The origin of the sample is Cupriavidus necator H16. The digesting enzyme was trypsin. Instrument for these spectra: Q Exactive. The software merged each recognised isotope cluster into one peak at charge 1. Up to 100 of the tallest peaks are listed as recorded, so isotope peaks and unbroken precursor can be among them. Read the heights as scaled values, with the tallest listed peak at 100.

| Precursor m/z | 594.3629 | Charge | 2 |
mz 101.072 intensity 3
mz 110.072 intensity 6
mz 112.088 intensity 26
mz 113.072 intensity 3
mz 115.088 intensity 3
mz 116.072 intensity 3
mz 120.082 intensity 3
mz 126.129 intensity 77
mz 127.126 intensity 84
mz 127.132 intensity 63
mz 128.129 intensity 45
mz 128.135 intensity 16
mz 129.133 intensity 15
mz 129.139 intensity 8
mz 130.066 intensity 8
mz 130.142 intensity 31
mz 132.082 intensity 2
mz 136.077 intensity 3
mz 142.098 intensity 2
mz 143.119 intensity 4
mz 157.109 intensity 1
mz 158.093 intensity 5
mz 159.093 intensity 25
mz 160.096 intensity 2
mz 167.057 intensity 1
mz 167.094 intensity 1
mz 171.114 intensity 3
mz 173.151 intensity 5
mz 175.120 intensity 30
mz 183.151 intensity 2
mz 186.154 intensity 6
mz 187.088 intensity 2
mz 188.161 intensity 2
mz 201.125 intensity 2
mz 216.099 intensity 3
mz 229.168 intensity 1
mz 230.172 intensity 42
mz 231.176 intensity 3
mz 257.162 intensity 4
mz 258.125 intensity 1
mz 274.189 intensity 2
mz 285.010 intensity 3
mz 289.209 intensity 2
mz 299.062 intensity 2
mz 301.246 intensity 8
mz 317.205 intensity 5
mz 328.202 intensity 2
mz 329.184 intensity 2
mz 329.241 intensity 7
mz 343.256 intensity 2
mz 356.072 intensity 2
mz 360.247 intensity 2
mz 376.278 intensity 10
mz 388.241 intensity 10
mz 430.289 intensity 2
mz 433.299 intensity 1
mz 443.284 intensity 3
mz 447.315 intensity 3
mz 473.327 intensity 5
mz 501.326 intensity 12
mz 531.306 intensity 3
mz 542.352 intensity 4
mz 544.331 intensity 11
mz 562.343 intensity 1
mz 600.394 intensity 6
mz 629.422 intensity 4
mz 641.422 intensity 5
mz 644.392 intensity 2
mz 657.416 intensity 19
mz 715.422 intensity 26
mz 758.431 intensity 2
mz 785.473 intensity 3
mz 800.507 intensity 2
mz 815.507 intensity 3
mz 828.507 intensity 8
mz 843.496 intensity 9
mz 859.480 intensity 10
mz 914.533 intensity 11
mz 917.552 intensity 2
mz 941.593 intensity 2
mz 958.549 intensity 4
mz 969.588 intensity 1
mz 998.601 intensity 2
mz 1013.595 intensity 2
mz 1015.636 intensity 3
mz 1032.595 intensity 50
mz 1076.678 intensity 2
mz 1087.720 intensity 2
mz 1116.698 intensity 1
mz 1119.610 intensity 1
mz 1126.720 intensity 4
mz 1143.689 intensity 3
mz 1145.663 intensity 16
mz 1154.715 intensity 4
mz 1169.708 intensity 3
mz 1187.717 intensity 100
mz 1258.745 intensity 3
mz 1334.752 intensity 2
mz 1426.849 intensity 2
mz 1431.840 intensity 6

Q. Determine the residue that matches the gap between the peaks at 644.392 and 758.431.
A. The spacing comes out at 114.039. That corresponds to asparagine (N), residue mass 114.043.

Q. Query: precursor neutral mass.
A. Result 1186.711 Da; calc: (m/z − 1.00728) × 2.

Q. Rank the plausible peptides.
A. [+229.1629]-VTNLWAVR - 90%

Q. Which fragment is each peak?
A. 1187.717 prec, 127.126 tag reporter, 126.129 tag reporter, 127.132 tag reporter, 128.129 tag reporter, 230.172 cleaved tag, 130.142 tag reporter, 175.120 y_1, 112.088 imm(R-NH3), 159.093 imm(W), 657.416 b_4, 128.135 tag reporter, 129.133 tag reporter, 544.331 b_3, 914.533 b_6, 859.480 y_7, 843.496 b_5, 129.139 tag reporter, 301.246 a_1, 329.241 b_1, 158.093 y_1-NH3, 629.422 a_4, 257.162 y_2-NH3, 531.306 y_4, 231.176 cleaved tag isotope, 160.096 imm(W) isotope, 329.184 int. TNL, 1013.595 b_7, 328.202 y_3-NH3, 758.431 y_6, 274.189 y_2, 644.392 y_5, 430.289 b_2, 157.109 y_1-H2O

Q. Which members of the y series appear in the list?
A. y1, y2, y4, y5, y6 and y7.

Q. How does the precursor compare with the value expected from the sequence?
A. m/z calculated: 594.3585. Resulting error: +7.3 ppm.